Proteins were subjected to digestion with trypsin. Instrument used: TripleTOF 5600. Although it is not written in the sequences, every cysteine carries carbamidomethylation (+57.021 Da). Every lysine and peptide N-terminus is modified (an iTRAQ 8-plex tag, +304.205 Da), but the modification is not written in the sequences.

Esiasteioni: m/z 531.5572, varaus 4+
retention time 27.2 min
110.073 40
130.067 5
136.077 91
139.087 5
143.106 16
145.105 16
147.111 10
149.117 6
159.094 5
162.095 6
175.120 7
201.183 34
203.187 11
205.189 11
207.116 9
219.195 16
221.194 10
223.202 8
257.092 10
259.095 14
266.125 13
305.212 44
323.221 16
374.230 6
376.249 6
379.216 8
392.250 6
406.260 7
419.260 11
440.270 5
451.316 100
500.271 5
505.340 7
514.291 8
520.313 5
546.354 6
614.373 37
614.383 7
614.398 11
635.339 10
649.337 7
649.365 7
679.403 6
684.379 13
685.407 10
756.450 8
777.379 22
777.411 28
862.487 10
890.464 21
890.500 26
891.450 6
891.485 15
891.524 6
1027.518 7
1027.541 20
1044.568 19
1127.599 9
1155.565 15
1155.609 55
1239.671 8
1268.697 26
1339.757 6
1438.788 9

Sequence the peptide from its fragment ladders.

From precursor m/z 531.5572 and charge 4+, the neutral mass comes to 2122.200 Da.

y ladder as read from the C-terminus, with water plus a proton (19.018) as the base:
y1 451.316: +432.298 = K(+304.21)
y2 614.383: +163.067 = Y
y3 685.407: +71.024 = A
y4 756.450: +71.043 = A
Going from the last y ion to the whole peptide (MH+): 1366.76 = an unassigned stretch

b ladder, starting at 1.007 for a proton, read from the N-terminus:
b1 406.260: +405.253 = T with the terminal +304.21
b2 520.313: +114.053 = N
b3 649.337: +129.024 = E
b4 777.411: +128.074 = Q
b5 890.500: +113.089 = L/I
b6 1027.541: +137.041 = H
b7 1155.609: +128.068 = Q
b8 1268.697: +113.088 = L/I
b10 1438.788: +170.091 = a mass that would fit A + V, or G + L/I
From the last b ion to the whole peptide (MH+ - H2O): 666.41 = an unassigned stretch

Across the two ladders, b 1268.697 to the complement of y 756.450: 99.07 = V

TNEQIHQLVAAYK is the matched peptide, and its calculated mass is 2122.200 Da. Caveat: nothing in these steps tells L from I.

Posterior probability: 99%
Fragment ions:
451.316  y1
136.077  imm Y
1155.609  b7
305.212  tag ion
110.073  imm H
777.411  b4
1268.697  b8
890.500  b5
1027.541  b6
266.125  int HQ
684.379  b9++
685.407  y3
862.487  a5
1438.788  b10
756.450  y4
649.337  b3
406.260  b1
614.383  y2
520.313  b2